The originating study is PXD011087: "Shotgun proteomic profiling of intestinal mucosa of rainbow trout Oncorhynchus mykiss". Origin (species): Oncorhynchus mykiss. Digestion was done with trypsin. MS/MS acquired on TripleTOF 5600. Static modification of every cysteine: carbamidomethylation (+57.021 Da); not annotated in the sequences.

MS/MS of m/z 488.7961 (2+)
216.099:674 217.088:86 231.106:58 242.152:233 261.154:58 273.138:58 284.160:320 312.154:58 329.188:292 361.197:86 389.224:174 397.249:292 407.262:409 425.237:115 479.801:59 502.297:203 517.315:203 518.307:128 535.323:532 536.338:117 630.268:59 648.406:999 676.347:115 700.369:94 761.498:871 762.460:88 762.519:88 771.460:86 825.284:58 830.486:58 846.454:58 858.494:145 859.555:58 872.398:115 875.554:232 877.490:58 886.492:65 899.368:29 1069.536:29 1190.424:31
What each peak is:
407.26 → y3 +FIK
535.32 → y4 +Q
648.41 → y5 +L
761.50 → y6 +I
216.10 → b2 +TN
329.19 → b3 +I
830.49 → b7
517.32 → y4-18
518.31 → y4-17
858.49 → y7-17
312.15 → b3-17
425.24 → b4-17
700.37 → b6-17
242.15 → int. LQ
Rank 1: TNILQFIK
Match probability: 99%
Not ruled out: n/a
Modified residues: none
Share of listed intensity explained: 64%
Cleavages seen: 5 of 7
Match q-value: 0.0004
Measured neutral mass: 975.578 Da
Stretches of unproven order: T1-N2, F6-I7